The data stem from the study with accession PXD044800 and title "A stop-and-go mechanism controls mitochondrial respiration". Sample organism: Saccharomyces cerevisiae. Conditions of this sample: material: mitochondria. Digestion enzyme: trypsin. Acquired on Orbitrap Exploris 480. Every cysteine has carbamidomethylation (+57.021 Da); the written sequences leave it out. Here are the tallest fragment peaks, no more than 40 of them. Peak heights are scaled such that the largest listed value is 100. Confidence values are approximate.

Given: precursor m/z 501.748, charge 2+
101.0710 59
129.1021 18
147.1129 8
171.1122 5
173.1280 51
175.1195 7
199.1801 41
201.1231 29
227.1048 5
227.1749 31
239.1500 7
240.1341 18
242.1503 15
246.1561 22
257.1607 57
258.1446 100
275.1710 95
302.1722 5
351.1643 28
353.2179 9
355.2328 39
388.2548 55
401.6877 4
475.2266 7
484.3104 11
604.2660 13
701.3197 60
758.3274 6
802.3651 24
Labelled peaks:
- a2, 173.1280
- y1, 175.1195
- b2, 201.1231
- y2, 246.1561
- b3, 302.1722
- y6^2, 351.1643
- y7^2, 401.6877
- y4, 475.2266
- y5, 604.2660
- y6, 701.3197
- y7, 802.3651
Candidates:
- SITPENDAR (prob. 0.99)
Elemental formula: C40H67N13O17
Explained intensity: 30%
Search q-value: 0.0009
Source protein: Peroxisomal acyl-coenzyme A thioester hydrolase 1 (TES1, P41903)
Organism: Saccharomyces cerevisiae
Neutral mass: 1001.481 Da